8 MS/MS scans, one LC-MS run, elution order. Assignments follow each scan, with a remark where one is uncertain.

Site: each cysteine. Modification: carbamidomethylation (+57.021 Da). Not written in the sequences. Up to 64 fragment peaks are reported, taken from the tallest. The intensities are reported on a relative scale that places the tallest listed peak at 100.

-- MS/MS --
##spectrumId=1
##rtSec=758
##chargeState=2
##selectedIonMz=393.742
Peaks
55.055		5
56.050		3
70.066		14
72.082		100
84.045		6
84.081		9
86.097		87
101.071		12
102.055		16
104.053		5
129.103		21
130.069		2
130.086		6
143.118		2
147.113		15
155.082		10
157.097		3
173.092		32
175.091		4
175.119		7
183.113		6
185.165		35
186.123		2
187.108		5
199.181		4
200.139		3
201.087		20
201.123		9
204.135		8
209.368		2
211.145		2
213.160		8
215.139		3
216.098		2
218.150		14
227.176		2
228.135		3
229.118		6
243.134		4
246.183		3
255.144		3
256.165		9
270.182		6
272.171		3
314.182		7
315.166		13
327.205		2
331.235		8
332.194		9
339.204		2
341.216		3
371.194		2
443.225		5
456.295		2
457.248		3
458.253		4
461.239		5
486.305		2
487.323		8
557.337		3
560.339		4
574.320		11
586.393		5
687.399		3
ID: AEVGVIAK
Estimated confidence: 0.80
Next best: nothing close
Marked peaks: y1 at 147.113, y2 at 218.150, y3 at 331.235, y5 at 487.323, y6 at 586.393, b2 at 201.087, y1-H2O at 129.103, y1-NH3 at 130.086, y2-H2O at 200.139, y2-NH3 at 201.123, a2 at 173.092, int. VG at 157.097, int. VI-CO at 185.165, int. VI at 213.160, int. EV at 229.118, int. VGV at 256.165, int. GVI at 270.182, int. GVIA at 341.216, imm V at 72.082, imm E-H2O at 84.045, imm K-NH3 at 84.081, imm L/I at 86.097, imm E at 102.055

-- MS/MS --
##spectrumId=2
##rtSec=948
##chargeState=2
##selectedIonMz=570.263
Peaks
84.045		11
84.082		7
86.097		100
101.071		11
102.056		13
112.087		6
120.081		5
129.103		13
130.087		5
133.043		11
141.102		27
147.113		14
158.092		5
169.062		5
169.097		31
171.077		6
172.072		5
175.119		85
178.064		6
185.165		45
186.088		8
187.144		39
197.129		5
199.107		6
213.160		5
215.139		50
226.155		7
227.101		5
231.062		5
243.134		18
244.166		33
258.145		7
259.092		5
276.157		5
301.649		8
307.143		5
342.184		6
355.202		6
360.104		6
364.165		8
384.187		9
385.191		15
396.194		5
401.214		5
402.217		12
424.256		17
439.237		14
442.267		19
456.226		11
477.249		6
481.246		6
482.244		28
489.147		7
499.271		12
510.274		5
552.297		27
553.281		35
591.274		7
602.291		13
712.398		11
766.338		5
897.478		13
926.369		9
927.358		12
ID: VIDDEEYEK
Estimated confidence: 0.30
Next best: IVDDEEYEK, 0.15
Another sequence also explains some of the peaks.
Marked peaks (first sequence): y1 at 147.113, y2 at 276.157, y7 at 927.358, b2 at 213.160, y1-H2O at 129.103, y1-NH3 at 130.087, y2-H2O at 258.145, a2 at 185.165, int. DDE at 360.104, int. DDEE at 489.147, imm E-H2O at 84.045, imm K-NH3 at 84.082, imm L/I at 86.097, imm E at 102.056
Likely also present: TLCSSDLGCK/2 at m/z 570.76, with b2 at 215.139, y2 at 307.143, y3 at 364.165, y4 at 477.249, y7 at 766.338, y8 at 926.369

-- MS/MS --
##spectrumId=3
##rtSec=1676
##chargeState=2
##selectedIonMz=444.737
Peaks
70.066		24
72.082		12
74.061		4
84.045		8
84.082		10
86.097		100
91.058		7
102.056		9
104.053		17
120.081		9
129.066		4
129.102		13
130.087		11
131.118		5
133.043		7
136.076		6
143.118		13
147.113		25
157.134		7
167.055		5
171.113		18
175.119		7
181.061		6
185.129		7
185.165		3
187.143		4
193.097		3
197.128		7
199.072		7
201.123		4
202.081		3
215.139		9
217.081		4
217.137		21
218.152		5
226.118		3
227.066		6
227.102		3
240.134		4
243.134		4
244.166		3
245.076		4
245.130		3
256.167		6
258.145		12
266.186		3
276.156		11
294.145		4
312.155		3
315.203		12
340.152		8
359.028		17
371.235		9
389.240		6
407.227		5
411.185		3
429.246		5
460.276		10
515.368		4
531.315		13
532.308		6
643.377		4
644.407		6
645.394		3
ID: EDLAALEK
Estimated confidence: 0.98
Next best: nothing close
PTMs: none
Molecular formula: C38H65N9O15
Marked peaks: y1 at 147.113, y2 at 276.156, y3 at 389.240, y4 at 460.276, y5 at 531.315, b2 at 245.076, y1-H2O at 129.102, y1-NH3 at 130.087, y2-H2O at 258.145, b2-H2O at 227.066, b3-H2O at 340.152, b4-H2O at 411.185, a1 at 102.056, a2 at 217.081, int. LA-CO at 157.134, int. LA at 185.129, int. LE-CO at 215.139, int. LE at 243.134, int. LAA at 256.167, imm E-H2O at 84.045, imm K-NH3 at 84.082, imm L/I at 86.097

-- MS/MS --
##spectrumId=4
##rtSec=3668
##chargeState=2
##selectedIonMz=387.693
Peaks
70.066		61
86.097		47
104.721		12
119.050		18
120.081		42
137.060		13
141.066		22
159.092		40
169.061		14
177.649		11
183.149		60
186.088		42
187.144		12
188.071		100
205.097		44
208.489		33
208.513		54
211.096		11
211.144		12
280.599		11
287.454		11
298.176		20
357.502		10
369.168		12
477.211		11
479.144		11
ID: none found

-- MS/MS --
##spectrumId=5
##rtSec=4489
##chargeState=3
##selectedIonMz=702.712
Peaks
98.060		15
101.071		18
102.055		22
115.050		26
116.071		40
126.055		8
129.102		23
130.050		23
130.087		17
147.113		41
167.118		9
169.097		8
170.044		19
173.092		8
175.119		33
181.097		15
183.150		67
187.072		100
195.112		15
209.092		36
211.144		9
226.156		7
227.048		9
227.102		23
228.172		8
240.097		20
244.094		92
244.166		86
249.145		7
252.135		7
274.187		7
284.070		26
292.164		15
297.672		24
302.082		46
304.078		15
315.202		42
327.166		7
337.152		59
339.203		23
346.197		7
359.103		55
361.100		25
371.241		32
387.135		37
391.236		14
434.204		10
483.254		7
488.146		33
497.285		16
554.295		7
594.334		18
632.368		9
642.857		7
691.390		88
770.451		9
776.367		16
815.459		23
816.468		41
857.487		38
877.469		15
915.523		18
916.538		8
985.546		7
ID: [-17.0265]-QPQPPPPPPPVTAQPPPGAPR
Estimated confidence: 0.90
Next best: nothing close
PTMs: cyclisation to pyroglutamate on the N-terminus
Molecular formula: C98H148N26O26
Source protein: Striatin-interacting protein 1 (STRIP1, A0ABI7YBB6)
Marked peaks: y1 at 175.119, y5 at 497.285, y5^2 at 249.145, y6 at 594.334, y6^2 at 297.672, y7 at 691.390, y7^2 at 346.197, y13^2 at 642.857, b2 at 209.092, b3 at 337.152, b4 at 434.204, a2 at 181.097, imm Q at 101.071

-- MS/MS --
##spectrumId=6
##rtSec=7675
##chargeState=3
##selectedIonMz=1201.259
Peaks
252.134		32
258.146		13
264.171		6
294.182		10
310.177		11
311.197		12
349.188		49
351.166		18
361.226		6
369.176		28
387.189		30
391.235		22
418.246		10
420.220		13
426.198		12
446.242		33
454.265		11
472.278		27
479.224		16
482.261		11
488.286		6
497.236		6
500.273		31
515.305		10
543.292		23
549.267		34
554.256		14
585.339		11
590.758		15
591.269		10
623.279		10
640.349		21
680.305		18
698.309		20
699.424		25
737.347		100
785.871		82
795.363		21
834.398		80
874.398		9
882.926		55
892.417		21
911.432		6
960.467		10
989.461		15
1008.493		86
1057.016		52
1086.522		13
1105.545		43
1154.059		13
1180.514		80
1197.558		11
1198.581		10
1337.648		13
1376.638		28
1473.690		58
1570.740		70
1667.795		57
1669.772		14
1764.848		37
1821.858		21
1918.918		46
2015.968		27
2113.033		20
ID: not identified

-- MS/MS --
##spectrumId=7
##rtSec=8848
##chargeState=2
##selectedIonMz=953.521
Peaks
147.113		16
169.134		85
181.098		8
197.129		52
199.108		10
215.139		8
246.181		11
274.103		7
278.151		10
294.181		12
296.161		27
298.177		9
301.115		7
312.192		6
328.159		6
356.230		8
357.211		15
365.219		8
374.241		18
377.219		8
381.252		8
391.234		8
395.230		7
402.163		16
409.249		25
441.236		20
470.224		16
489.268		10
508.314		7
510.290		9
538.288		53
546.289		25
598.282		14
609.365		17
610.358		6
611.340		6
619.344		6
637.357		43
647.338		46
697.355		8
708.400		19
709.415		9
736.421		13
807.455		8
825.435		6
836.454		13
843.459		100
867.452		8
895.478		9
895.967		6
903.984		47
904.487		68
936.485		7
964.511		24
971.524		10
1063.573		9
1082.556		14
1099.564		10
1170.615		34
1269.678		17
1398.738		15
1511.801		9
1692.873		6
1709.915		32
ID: VPPTLEVAQQPVTGDQVK
Estimated confidence: 0.99
Next best: nothing close
PTMs: none
Molecular formula: C84H140N22O28
Source protein: Ig-like domain-containing protein (SIRPA, A0ABI8ALJ4)
Marked peaks: y1 at 147.113, y2 at 246.181, y3 at 374.241, y4 at 489.268, y5 at 546.289, y6 at 647.338, y8 at 843.459, y9 at 971.524, y10 at 1099.564, y11 at 1170.615, y12 at 1269.678, y13 at 1398.738, y14 at 1511.801, y16 at 1709.915, y17^2 at 903.984, b2 at 197.129, b3 at 294.181, b4 at 395.230, b5 at 508.314, b6 at 637.357, b7 at 736.421, b8 at 807.455, b10 at 1063.573, y3-H2O at 356.230, y3-NH3 at 357.211, y10-NH3 at 1082.556, y16-NH3 at 1692.873, y17-NH3^2 at 895.478, b4-H2O at 377.219, b6-H2O at 619.344, a2 at 169.134, a6 at 609.365, int. PT-H2O at 181.098, int. PT at 199.108, int. TL at 215.139, int. TGD at 274.103, int. PPT-H2O at 278.151, int. PPT at 296.161, int. PVT at 298.177, int. GDQ at 301.115, int. PTL at 312.192, int. AQQ at 328.159, int. TGDQ at 402.163, int. PPTL at 409.249, int. PTLE at 441.236, int. PVTGD at 470.224, int. PPTLE at 538.288, int. PVTGDQ at 598.282, int. PTLEVA at 611.340, y17^2 iso1 at 904.487

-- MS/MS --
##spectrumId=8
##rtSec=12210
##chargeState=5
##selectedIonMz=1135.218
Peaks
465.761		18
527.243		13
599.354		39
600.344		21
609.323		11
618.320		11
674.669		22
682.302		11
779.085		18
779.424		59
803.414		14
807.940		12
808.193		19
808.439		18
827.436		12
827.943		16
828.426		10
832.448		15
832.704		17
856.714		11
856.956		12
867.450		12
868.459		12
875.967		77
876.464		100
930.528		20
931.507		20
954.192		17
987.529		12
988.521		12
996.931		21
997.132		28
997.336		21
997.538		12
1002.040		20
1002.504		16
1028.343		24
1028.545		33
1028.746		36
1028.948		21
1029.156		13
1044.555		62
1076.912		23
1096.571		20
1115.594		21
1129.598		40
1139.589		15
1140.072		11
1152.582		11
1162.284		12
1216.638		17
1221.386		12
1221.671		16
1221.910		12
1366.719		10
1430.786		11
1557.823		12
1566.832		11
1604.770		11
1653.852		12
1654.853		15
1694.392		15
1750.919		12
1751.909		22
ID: no confident match

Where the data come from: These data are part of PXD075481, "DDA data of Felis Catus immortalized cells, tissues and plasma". This one is from Felis catus. Conditions of this sample: material: brain tissue; health: healthy. Digestion of the proteins employed trypsin. Run on Q Exactive HF, fragmented with HCD.